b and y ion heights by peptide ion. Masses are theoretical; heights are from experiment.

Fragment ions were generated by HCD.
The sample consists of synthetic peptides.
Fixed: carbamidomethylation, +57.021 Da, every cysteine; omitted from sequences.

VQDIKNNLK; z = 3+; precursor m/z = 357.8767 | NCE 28
[147.113, 816] y1;
[228.134, 200] b2;
[260.197, 250] y2;
[308.692, 283] y5++;
[343.161, 266] b3;
[365.235, 866] y6++;
[374.240, 166] y3;
[422.748, 350] y7++;
[486.777, 250] y8++;
[488.283, 999] y4;
[616.378, 932] y5;
[729.462, 216] y6;
[844.489, 150] y7

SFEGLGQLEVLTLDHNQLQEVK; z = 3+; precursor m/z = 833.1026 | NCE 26
[147.113, 30] y1;
[235.108, 430] b2;
[246.181, 50] y2;
[364.150, 100] b3;
[375.224, 30] y3;
[421.172, 140] b4;
[503.282, 30] y4;
[534.256, 70] b5;
[612.323, 10] y10++;
[616.366, 10] y5;
[662.846, 50] y11++;
[719.388, 60] y12++;
[768.923, 100] y13++;
[832.420, 20] b8;
[833.444, 529] y14++;
[858.468, 30] y7;
[889.986, 230] y15++;
[954.015, 130] y16++;
[982.526, 999] y17++;
[995.527, 60] y8;
[1039.068, 140] y18++;
[1060.531, 10] b10;
[1067.579, 589] y19++;
[1110.554, 80] y9;
[1132.100, 380] y20++;
[1223.638, 40] y10;
[1324.686, 70] y11;
[1437.770, 60] y12;
[1536.838, 20] y13;
[1665.881, 20] y14

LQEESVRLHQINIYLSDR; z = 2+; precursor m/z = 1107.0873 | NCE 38
[175.119, 999] y1;
[242.150, 193] b2;
[371.193, 64] b3;
[377.178, 64] y3;
[490.262, 129] y4;
[610.823, 290] b10++;
[653.325, 129] y5;
[667.365, 64] b11++;
[724.386, 354] b12++;
[780.928, 97] b13++;
[842.437, 161] b7;
[857.473, 161] y14++;
[880.452, 129] y7;
[921.995, 64] y15++;
[955.521, 64] b8;
[962.518, 32] b16++;
[993.536, 129] y8;
[1092.580, 193] b9;
[1121.595, 161] y9;
[1220.638, 32] b10;
[1258.654, 161] y10;
[1371.738, 129] y11

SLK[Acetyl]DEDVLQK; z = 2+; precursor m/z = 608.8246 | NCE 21
[147.113, 100] y1;
[201.123, 160] b2;
[275.171, 70] y2;
[371.229, 280] b3;
[388.255, 100] y3;
[486.256, 60] b4;
[487.324, 50] y4;
[508.767, 999] y8++;
[565.309, 100] y9++;
[602.351, 70] y5;
[615.298, 20] b5;
[730.325, 30] b6;
[731.393, 100] y6;
[829.394, 60] b7;
[846.420, 579] y7;
[942.478, 40] b8;
[1016.526, 480] y8;
[1070.536, 70] b9

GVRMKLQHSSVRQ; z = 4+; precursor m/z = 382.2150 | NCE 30
[147.076, 260] y1;
[157.097, 90] b2;
[245.143, 40] y4++;
[286.671, 30] b5++;
[288.659, 40] y5++;
[303.178, 390] y2;
[313.198, 659] b3;
[317.517, 190] b8+++;
[343.213, 220] b6++;
[346.527, 70] b9+++;
[357.188, 310] y6++;
[402.246, 609] y3;
[407.242, 100] b7++;
[408.561, 50] b11+++;
[421.217, 60] y7++;
[444.239, 260] b4;
[457.254, 190] y11+++;
[460.594, 140] b12+++;
[475.771, 979] b8++;
[477.759, 170] y8++;
[489.278, 999] y4;
[490.277, 300] y12+++;
[519.287, 70] b9++;
[541.807, 80] y9++;
[562.803, 90] b10++;
[572.334, 270] b5;
[576.310, 959] y5;
[612.338, 40] b11++;
[685.418, 40] b6;
[713.369, 290] y6;
[813.476, 70] b7;
[841.427, 50] y7

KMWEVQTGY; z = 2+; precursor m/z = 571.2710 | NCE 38
[182.081, 999] y1;
[239.103, 569] y2;
[260.143, 60] b2;
[288.136, 40] b4++;
[340.150, 100] y3;
[446.222, 120] b3;
[575.265, 250] b4;
[674.333, 290] b5;
[802.392, 70] b6;
[903.439, 10] b7;
[960.461, 20] b8

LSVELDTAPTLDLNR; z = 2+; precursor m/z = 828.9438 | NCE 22
[175.119, 20] y1;
[201.123, 20] b2;
[289.162, 20] y2;
[300.192, 10] b3;
[402.246, 30] y3;
[429.234, 160] b4;
[517.273, 60] y4;
[542.318, 70] b5;
[614.830, 10] y11++;
[630.357, 20] y5;
[657.345, 70] b6;
[679.352, 30] y12++;
[728.886, 60] y13++;
[731.405, 20] y6;
[758.393, 60] b7;
[772.402, 10] y14++;
[828.457, 999] y7;
[829.430, 480] b8;
[899.495, 220] y8;
[1000.542, 180] y9;
[1115.569, 290] y10;
[1140.615, 10] b11;
[1228.653, 160] y11;
[1357.696, 70] y12;
[1456.764, 10] y13

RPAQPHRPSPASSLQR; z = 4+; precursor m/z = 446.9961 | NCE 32
[175.119, 300] y1;
[208.634, 40] y3++;
[252.150, 30] y4++;
[254.161, 130] b2;
[281.828, 50] b7+++;
[295.666, 30] y5++;
[303.178, 509] y2;
[325.198, 330] b3;
[343.190, 340] b9+++;
[366.872, 40] y10+++;
[375.541, 120] b10+++;
[379.711, 30] y7++;
[399.220, 260] b11+++;
[416.262, 450] y3;
[422.238, 230] b7++;
[428.230, 70] b12+++;
[453.257, 280] b4;
[503.294, 679] y4;
[514.281, 979] b9++;
[549.804, 70] y10++;
[550.310, 60] b5;
[590.326, 999] y5;
[598.326, 460] b11++;
[618.334, 140] y11++;
[641.842, 140] b12++;
[661.363, 240] y6;
[666.860, 430] y12++;
[685.358, 170] b13++;
[758.416, 30] y7;
[942.500, 30] y9

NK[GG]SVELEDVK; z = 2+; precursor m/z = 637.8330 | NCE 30
[147.113, 180] y1;
[246.181, 290] y2;
[357.188, 400] b2;
[361.208, 120] y3;
[444.220, 80] b3;
[490.251, 110] y4;
[543.289, 40] b4;
[580.812, 310] y9++;
[603.335, 180] y5;
[672.331, 40] b5;
[732.377, 250] y6;
[785.415, 30] b6;
[831.446, 230] y7;
[918.478, 999] y8;
[1029.485, 90] b8;
[1128.553, 30] b9

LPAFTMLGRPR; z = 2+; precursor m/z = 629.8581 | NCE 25
[175.119, 130] y1;
[211.144, 160] b2;
[272.172, 300] y2;
[282.181, 120] b3;
[429.250, 100] b4;
[485.294, 190] y4;
[489.271, 130] y8++;
[524.790, 150] y9++;
[530.297, 90] b5;
[573.316, 999] y10++;
[598.378, 130] y5;
[661.338, 120] b6;
[729.419, 120] y6;
[774.422, 50] b7;
[830.466, 160] y7;
[977.535, 80] y8;
[987.544, 200] b9;
[1048.572, 170] y9;
[1084.597, 50] b10;
[1145.625, 40] y10

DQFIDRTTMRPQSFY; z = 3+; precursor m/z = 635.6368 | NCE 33
[182.081, 859] y1;
[244.093, 599] b2;
[329.150, 300] y2;
[391.161, 80] b3;
[489.238, 20] b8++;
[515.245, 20] y8++;
[632.809, 50] b10++;
[641.293, 50] y5;
[643.819, 160] y10++;
[681.335, 20] b11++;
[701.333, 180] y11++;
[745.364, 70] b12++;
[757.875, 390] y12++;
[775.373, 180] b6;
[788.880, 240] b13++;
[797.394, 30] y6;
[831.409, 999] y13++;
[862.415, 130] b14++;
[928.435, 20] y7;
[1029.482, 20] y8;
[1130.530, 20] y9